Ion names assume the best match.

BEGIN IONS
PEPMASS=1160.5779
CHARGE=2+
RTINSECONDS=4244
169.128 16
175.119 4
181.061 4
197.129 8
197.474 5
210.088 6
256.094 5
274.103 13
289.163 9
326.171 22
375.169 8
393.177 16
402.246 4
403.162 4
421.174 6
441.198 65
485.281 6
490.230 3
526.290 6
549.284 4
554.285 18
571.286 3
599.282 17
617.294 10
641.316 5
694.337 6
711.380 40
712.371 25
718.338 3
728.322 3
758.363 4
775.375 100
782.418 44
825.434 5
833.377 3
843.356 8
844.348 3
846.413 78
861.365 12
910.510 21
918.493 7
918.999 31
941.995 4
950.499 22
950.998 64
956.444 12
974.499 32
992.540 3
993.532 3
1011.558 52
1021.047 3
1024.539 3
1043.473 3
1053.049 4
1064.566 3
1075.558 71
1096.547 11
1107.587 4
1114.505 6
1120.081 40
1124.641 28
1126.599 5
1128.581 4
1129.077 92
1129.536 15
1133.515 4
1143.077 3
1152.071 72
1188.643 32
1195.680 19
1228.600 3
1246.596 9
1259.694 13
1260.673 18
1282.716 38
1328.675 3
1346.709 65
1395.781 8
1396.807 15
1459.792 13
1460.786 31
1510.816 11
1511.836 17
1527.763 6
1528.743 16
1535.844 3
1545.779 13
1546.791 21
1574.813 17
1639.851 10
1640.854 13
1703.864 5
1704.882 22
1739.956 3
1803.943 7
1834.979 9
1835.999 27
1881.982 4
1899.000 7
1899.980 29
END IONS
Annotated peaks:
175.119	y1
289.163	y3
402.246	y4
549.284	y5
775.375	y7
846.413	y8
974.499	y9
1075.558	y10
1188.643	y11
1259.694	y12
1346.709	y13
1459.792	y14
1574.813	y15
1703.864	y16
1899.980	y18
950.499	y18++
274.103	b3
421.174	b4
617.294	b6
861.365	b8
1545.779	b15
485.281	y5-CH4SO
711.380	y7-CH4SO
782.418	y8-CH4SO
910.510	y9-CH4SO
1011.558	y10-CH4SO
1124.641	y11-CH4SO
1195.680	y12-CH4SO
1282.716	y13-CH4SO
1510.816	y15-CH4SO
1835.999	y18-CH4SO
1881.982	y18-H2O
918.493	y18-CH4SO++
941.995	y18-NH3++
256.094	b3-H2O
403.162	b4-H2O
599.282	b6-H2O
728.322	b7-H2O
843.356	b8-H2O
956.444	b9-H2O
1043.473	b10-H2O
1114.505	b11-H2O
1527.763	b15-H2O
1528.743	b15-NH3
393.177	a4
1128.581	parent-CH4SO++
1152.071	parent-NH3++
197.129	int PV
326.171	int PVE
375.169	int M[Oxidation]LGG
441.198	int PVED
554.285	int PVEDI
641.316	int PVEDIS
1546.791	b15 isotope
Matches:
- ESGFPVEDISAITKAPEM[Oxidation]LGGR | confident
PTMs: oxidation on M18 | Formula: C100H162N26O35S | Monoisotopic mass: 2319.1417 Da | Precursor mass error: -0.2 ppm | Cleavages seen: 16 of 21 | From protein: MGS-like domain-containing protein (SMACR_05730, A0A8S8ZBR0) | Location: 44-65 | Species: Sordaria macrospora | Measured neutral mass: 2319.141 Da

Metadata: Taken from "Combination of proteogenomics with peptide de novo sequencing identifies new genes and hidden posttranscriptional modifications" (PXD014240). organism=Sordaria macrospora. enzyme=trypsin.